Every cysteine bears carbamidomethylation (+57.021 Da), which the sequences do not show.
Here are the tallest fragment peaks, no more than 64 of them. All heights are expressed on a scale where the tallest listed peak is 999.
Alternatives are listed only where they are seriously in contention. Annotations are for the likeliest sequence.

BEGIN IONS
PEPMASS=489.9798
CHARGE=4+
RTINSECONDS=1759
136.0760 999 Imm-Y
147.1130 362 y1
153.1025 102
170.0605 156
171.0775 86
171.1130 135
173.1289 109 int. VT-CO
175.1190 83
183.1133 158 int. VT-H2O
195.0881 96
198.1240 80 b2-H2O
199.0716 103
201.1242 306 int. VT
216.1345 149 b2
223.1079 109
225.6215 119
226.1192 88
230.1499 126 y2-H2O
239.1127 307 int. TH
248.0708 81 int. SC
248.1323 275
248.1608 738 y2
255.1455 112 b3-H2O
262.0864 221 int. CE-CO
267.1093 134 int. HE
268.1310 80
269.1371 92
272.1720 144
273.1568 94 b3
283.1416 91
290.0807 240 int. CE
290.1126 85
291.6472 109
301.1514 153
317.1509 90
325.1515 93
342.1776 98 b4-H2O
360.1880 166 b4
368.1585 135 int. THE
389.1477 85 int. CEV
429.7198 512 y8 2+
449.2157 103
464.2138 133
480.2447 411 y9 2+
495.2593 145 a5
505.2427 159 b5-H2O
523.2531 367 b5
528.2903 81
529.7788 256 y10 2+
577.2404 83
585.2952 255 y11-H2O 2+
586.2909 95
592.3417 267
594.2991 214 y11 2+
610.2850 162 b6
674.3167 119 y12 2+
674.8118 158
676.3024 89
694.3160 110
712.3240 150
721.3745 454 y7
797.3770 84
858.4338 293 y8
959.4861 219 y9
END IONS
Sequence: SKGSYSCEVTHEGSTVTK
ID confidence: 99%
Modified residues: only the fixed ones; Chemical formula: C80H129N23O32S; Monoisotopic mass: 1955.8895 Da; Precursor mass error: +0.3 ppm; Matched intensity: 69%; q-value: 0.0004; Precursor neutral mass: 1955.890 Da

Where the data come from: Organism of origin: Bos taurus. The sample: material: commercial serum albumin preparation; commercial source: VWR; extract: reduced, carbamidomethylated, trypsin digest. Proteins were proteolysed with trypsin. Spectra were acquired by HCD fragmentation; the instrument was Q Exactive.